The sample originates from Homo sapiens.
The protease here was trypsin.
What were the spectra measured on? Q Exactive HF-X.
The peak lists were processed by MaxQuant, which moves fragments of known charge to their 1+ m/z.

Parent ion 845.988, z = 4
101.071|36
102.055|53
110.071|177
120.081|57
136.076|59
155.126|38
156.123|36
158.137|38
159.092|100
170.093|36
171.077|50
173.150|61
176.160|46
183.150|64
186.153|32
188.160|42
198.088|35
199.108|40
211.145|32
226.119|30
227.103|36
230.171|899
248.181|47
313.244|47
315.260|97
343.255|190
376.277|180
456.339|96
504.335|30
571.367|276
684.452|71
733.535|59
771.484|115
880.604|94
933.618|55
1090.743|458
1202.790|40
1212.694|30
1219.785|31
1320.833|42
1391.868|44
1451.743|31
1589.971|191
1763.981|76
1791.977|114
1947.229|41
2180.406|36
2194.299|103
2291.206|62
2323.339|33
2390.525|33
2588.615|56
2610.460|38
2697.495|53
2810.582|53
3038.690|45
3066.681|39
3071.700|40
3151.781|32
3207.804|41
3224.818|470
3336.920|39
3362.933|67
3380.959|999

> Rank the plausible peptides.
(+229.16)-LLDLSWTESC(+57.02)K(+229.16)PTATEPLFK(+229.16)K(+229.16)
Est. probability: 0.99

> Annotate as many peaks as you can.
102.06 is immonium E, 120.08 is immonium F, 159.09 is immonium W, 230.17 is whole tag, 315.26 is a1, 343.26 is b1, 376.28 is y1, 456.34 is b2, 571.37 is b3, 684.45 is b4, 733.54 is y2, 771.48 is b5, 880.60 is y3, 1090.74 is y5, 1212.69 is y15(2+), 1219.79 is y6, 1320.83 is y7, 1391.87 is y8, 1589.97 is y10, 1763.98 is a11, 1791.98 is b11, 1947.23 is y11, 2194.30 is y13, 2291.21 is b16, 2323.34 is y14, 2610.46 is y16, 2697.50 is y17, 2810.58 is y18, 3038.69 is y20, 3380.96 is prec

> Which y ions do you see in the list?
y1, y2, y3, y5, y6, y7, y8, y10, y11, y13, y14, y15, y16, y17, y18 and y20.

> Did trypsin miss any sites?
1 skipped, after K20.